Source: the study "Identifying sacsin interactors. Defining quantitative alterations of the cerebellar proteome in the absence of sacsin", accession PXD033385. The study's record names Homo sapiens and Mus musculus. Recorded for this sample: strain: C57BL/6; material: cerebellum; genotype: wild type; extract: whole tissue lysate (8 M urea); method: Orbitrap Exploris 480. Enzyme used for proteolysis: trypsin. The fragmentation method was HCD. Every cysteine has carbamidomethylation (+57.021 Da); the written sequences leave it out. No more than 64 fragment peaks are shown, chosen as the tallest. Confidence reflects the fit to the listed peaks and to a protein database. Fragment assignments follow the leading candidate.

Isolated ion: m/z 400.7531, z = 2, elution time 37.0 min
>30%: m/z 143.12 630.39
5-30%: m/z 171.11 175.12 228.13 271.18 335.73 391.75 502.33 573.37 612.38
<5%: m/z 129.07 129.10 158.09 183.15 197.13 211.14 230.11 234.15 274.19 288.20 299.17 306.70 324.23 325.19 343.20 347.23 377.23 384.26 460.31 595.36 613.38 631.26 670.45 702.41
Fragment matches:
* 175.12 = y_1
* 288.20 = y_2
* 502.33 = y_4
* 573.37 = y_5
* 630.39 = y_6
* 171.11 = b_2
* 228.13 = b_3
* 299.17 = b_4
* 158.09 = y_1-NH3
* 271.18 = y_2-NH3
* 384.26 = y_3-NH3
* 612.38 = y_6-H2O
* 306.70 = y_6-H2O++
* 143.12 = a_2
* 391.75 = p-H2O++
* 129.07 = int GA
* 230.11 = int GAT
* 343.20 = int LGAT
Interpretation: GLGATLLR
Match probability: 0.99
Chemical formula: C35H65N11O10 | Theoretical neutral mass: 799.4916 Da | Mass error: +0.1 ppm | Bond coverage: 5 of 7 | Observed mass: 799.492 Da | Order not shown by the fragments: G1-L2, T5-L6